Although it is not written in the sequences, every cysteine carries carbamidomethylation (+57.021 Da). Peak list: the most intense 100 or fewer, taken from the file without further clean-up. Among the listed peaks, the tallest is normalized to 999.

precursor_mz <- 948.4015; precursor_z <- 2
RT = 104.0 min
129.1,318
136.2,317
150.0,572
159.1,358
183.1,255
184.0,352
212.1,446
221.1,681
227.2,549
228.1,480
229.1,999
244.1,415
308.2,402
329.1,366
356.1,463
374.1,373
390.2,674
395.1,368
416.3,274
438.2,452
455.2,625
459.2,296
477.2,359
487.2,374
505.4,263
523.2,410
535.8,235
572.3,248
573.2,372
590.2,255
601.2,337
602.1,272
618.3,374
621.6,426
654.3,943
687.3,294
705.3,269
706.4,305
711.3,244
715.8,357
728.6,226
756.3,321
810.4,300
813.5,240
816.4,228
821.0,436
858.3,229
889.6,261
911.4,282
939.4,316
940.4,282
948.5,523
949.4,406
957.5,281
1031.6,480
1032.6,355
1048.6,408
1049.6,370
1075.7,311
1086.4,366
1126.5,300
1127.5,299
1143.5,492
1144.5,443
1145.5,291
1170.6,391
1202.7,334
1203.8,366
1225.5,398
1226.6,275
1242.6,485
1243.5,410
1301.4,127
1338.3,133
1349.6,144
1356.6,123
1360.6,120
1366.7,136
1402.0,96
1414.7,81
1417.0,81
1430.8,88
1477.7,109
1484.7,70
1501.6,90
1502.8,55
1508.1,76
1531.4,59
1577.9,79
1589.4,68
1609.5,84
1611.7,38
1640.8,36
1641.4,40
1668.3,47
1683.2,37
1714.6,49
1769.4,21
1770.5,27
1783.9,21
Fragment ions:
- y1, 150.0
- y2, 221.1
- y4, 395.1
- y6, 523.2
- y7, 654.3
- y9, 810.4
- y10, 957.5
- b2, 229.1
- b4, 455.2
- b5, 618.3
- b6, 705.3
- b9, 1086.4
- b10, 1143.5
- b11, 1242.6
- b14, 1501.6
- b2-NH3, 212.1
- b4-NH3, 438.2
- b6-H2O, 687.3
- b12-NH3, 1356.6
- b14-NH3, 1484.7
- a5, 590.2
- a8, 911.4
- y3 or b3-H2O, 308.2
- immonium Y, 136.2
- b10 isotope, 1144.5
- b11 isotope, 1243.5
- b14 isotope, 1502.8
Suggested sequence: NNPEYSSFFGVMGASSAM
ID confidence: secure, 99%
Precursor error: +1.0 ppm
Bond coverage: 12 of 17
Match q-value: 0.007
Peptide ends: one end was not made by the enzyme
Residues whose order the peaks leave open: P3-E4, S7-F8, G13-A14

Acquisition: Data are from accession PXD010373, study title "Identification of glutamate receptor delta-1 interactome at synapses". Sample: Mus musculus. The sample: strain: Swiss; material: brain synaptic membrane fraction; time: postnatal day 15; extract: immunoprecipitation, on-bead tryptic digest. Protein cleavage by trypsin. The instrument was Orbitrap Fusion Lumos, and the fragmentation method was HCD. Fragment m/z values are accurate only to about 0.5.